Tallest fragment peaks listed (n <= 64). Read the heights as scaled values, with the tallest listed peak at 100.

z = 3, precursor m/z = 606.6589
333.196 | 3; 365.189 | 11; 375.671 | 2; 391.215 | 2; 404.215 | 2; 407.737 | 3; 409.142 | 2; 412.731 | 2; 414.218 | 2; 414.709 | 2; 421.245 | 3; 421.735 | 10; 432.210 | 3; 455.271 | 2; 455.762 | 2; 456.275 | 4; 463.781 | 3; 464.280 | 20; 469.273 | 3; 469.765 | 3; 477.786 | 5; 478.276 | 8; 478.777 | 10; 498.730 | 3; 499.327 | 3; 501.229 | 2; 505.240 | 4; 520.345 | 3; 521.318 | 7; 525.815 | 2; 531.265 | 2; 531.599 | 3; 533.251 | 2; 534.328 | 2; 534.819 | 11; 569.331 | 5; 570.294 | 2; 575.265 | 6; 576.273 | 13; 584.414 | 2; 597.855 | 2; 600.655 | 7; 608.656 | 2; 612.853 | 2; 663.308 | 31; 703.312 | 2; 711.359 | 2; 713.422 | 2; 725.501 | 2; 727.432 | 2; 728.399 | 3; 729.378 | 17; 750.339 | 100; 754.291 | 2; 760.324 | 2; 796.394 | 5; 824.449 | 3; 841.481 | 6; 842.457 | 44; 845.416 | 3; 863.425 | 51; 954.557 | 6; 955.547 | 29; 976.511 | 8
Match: KKELN(+0.98)DLLLSSADGWK 0.90
Elemental formula: C81H132N20O27; Mass error: -1.2 ppm; Share of listed intensity explained: 74%; Cleavages seen: 9 of 15; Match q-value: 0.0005; Observed mass: 1816.955 Da; Stretches of unproven order: K1-L4, N5-D6, D13-G14, W15-K16
Fragment matches:
y2 333.20
y4 505.24
y5 576.27
y6 663.31
y7 750.34
y7 2+ 375.67
y8 863.43
y8 2+ 432.21
y9 976.51
b4 499.33
b6 729.38
b6 2+ 365.19
b7 842.46
b7 2+ 421.74
b8 955.55
b8 2+ 478.28
b9 2+ 534.82
y8-H2O 845.42
b6-H2O 711.36
b7-H2O 824.45
b7-H2O 2+ 412.73
b8-H2O 2+ 469.27
b8-NH3 2+ 469.77
b9-H2O 2+ 525.82
b10-H2O 2+ 569.33
b11-H2O 2+ 612.85
p-H2O 3+ 600.66

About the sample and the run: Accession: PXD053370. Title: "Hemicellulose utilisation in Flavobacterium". The biological source of the sample is Flavobacterium sp. F52. Experimental condition: strain: DSM2064 (UW101); material: whole cells; medium: minimal A medium with xyloglucan. Protein cleavage by trypsin. Mass spectrometer: Orbitrap Fusion.